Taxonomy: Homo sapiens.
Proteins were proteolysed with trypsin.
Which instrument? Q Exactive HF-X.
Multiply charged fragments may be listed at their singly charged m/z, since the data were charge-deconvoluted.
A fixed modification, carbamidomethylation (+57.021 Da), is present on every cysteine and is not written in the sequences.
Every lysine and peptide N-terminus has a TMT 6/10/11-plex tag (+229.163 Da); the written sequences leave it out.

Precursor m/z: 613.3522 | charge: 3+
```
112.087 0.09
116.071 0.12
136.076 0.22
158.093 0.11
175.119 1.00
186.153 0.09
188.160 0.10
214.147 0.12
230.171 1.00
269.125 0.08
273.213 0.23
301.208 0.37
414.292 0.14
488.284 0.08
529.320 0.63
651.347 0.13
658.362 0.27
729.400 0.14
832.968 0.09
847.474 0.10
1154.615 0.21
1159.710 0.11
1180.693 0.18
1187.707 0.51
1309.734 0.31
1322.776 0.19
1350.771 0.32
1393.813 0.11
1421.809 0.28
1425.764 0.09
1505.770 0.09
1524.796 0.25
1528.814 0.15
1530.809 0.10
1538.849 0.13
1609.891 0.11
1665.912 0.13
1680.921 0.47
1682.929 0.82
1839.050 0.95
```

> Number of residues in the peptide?
It contains 12 residues.

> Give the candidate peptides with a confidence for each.
ALDEATKYALER (prob. 0.99)

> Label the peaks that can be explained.
mz,ion
112.087,immonium R-17
136.076,immonium Y
158.093,y1-17
175.119,y1
230.171,tag ion
273.213,a1
301.208,b1
414.292,b2
488.284,y4
529.320,b3
651.347,y5
658.362,b4
729.400,b5
1159.710,a7
1180.693,y8
1187.707,b7
1309.734,y9
1322.776,a8
1350.771,b8
1393.813,a9
1421.809,b9

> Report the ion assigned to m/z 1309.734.
m/z 1309.734: y9, the last 9 residues (EATKYALER), charge 1+.

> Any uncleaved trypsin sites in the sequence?
1, C-terminal to K7.